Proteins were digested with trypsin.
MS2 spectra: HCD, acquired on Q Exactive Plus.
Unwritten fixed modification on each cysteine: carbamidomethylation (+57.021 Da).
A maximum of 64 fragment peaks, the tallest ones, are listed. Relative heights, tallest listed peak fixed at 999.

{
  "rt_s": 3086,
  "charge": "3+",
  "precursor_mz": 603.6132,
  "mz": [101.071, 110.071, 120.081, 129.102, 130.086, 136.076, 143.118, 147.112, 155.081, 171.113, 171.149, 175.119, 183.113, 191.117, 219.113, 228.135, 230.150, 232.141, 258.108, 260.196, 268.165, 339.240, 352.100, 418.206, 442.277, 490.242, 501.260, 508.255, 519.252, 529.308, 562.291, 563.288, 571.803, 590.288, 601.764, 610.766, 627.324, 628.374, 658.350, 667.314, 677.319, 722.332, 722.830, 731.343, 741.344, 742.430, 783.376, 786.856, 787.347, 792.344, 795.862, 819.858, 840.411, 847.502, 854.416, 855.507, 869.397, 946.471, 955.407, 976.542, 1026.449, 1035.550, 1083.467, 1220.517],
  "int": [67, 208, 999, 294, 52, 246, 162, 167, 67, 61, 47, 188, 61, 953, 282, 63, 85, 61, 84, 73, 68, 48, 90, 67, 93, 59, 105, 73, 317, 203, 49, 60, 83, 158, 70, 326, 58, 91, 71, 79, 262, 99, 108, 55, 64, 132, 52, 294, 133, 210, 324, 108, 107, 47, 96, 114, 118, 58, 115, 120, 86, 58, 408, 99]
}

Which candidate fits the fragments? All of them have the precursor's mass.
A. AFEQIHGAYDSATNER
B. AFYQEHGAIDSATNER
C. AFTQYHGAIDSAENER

A fits best.

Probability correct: 0.99
Peak annotations: 101.071 (Q immonium), 110.071 (H immonium), 120.081 (F immonium), 136.076 (Y immonium), 175.119 (y1), 191.117 (a2), 219.113 (b2), 258.108 (internal EQ), 418.206 (y3), 508.255 (internal EQIH), 519.252 (y4), 590.288 (y5), 601.764 (b11-NH3^2+), 610.766 (y11^2+), 667.314 (y12^2+), 677.319 (y6), 722.332 (y13-H2O^2+), 722.830 (y13-NH3^2+), 731.343 (y13^2+), 783.376 (b7), 786.856 (y14-H2O^2+), 787.347 (y14-NH3^2+), 792.344 (y7), 795.862 (y14^2+), 854.416 (b8), 869.397 (y15^2+), 955.407 (y8), 1026.449 (y9), 1083.467 (y10), 1220.517 (y11)